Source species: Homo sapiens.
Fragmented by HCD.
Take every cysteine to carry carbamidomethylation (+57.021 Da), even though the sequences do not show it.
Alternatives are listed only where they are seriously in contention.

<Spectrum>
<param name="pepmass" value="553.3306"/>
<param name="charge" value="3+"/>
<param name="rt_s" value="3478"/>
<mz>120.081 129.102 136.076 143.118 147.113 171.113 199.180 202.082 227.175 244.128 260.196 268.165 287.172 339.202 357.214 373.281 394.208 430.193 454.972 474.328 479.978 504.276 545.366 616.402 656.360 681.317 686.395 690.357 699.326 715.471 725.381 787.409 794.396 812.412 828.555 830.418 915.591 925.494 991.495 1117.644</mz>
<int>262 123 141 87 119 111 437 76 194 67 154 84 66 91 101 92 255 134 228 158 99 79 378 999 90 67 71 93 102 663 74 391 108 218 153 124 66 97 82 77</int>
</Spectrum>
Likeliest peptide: LLSGGLDSSLVAATLLK - 99%
Modifications: none | Molecular formula: C74H132N18O24 | Theoretical neutral mass: 1656.9662 Da | Precursor mass error: +2.3 ppm | Intensity explained: 66% | From protein: Asparagine synthetase [glutamine-hydrolyzing] (ASNS, P08243) | Protein positions: 256-272 | Order taken from the database: S3-L6
Interpreted peaks: 129.10 is y1-H2O, 143.12 is internal-GL-CO, 147.11 is y1, 171.11 is internal-GL, 199.18 is a2, 202.08 is internal-SGG, 227.18 is b2, 244.13 is internal-AAT, 260.20 is y2, 357.21 is internal-AATL, 373.28 is y3, 474.33 is y4, 545.37 is y5, 616.40 is y6, 656.36 is b7, 715.47 is y7, 725.38 is b8-H2O, 812.41 is b9-H2O, 828.56 is y8, 830.42 is b9, 915.59 is y9, 925.49 is b10-H2O, 1117.64 is y11